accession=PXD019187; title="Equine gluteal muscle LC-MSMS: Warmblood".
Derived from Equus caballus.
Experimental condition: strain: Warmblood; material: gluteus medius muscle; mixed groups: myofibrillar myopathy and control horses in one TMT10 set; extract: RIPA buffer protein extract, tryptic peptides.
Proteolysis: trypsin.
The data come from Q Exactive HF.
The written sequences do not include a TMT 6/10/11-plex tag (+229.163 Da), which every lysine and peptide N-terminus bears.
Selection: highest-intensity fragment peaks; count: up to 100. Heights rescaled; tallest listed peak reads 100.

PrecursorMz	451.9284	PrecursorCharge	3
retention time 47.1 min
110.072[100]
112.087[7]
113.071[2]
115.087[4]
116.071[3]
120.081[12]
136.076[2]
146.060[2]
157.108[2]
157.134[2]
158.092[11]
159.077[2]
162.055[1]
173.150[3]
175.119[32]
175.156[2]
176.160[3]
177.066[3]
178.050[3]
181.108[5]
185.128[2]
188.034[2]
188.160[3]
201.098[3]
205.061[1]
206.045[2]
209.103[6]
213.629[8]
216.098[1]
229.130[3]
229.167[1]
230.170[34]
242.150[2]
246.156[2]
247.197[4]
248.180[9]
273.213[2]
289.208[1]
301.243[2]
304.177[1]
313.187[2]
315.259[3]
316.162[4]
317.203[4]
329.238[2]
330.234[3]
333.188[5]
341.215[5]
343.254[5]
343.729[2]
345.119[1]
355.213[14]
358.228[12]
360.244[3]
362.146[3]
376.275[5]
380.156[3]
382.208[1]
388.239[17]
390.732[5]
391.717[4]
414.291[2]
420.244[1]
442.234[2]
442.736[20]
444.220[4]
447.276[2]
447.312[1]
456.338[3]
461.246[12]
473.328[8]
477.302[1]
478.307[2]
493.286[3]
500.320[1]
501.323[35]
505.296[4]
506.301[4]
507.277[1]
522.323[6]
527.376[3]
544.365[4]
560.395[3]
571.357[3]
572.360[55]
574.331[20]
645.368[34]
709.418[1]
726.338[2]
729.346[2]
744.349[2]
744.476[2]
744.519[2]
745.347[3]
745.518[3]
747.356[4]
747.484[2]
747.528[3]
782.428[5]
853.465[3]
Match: SALAHALQSAR, 0.99
Elemental formula: C55[13C]4H101N18[15N]O17 | Calculated monoisotopic mass: 1352.7727 Da | Mass error: -6.9 ppm | Explained intensity: 68% | Measured neutral mass: 1352.763 Da | Order not shown by the fragments: none
Ions assigned: 110.07 = H immonium, 572.36 = b4, 501.32 = b3, 230.17 = whole tag, 645.37 = y6, 175.12 = y1, 574.33 = y5, 388.24 = b2, 355.21 = b5(2+), 461.25 = y4, 158.09 = y1-17, 473.33 = a3, 112.09 = R-17 immonium, 209.10 = AH internal, 333.19 = y3, 181.11 = AH-28 internal, 390.73 = b6(2+), 782.43 = y7, 544.37 = a4, 317.20 = b1, 444.22 = y4-17, 391.72 = y7(2+), 316.16 = y3-17, 360.24 = a2, 853.47 = y8, 229.13 = y2-17, 242.15 = LQ internal, 313.19 = ALQ internal, 185.13 = AL internal, 157.11 = y1-18, 157.13 = AL-28 internal, 159.08 = SA internal, 447.28 = b7(2+), 246.16 = y2, 216.10 = QS internal, 289.21 = a1, 709.42 = b5